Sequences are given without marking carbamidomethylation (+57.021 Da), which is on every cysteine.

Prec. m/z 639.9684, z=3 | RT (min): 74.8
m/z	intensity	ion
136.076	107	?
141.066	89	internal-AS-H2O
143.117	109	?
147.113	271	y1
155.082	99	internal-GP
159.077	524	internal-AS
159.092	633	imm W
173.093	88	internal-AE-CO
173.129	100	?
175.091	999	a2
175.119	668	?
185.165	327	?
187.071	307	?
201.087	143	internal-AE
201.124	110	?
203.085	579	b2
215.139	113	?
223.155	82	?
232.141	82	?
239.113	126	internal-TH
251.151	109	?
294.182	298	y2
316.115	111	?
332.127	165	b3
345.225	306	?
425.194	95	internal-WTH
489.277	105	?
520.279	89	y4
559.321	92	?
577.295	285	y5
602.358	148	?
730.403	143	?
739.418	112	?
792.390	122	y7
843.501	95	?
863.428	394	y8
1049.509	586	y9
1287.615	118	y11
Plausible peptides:
  MAELWTHWASQGPEFK, 0.99
Mods: none
Calculated monoisotopic mass: 1916.8880 Da
Precursor mass error: -2.4 ppm
Share of listed intensity explained: 64%
Cleavages seen: 10 of 15
Stretches of unproven order: M1-A2, L4-W5, T6-H7, S10-Q11, P13-E14

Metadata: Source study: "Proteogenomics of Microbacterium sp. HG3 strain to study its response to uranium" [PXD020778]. Species of origin: Microbacterium sp. Sample conditions: strain: HG3. Proteins were cut into peptides with trypsin. Recorded on Q Exactive HF.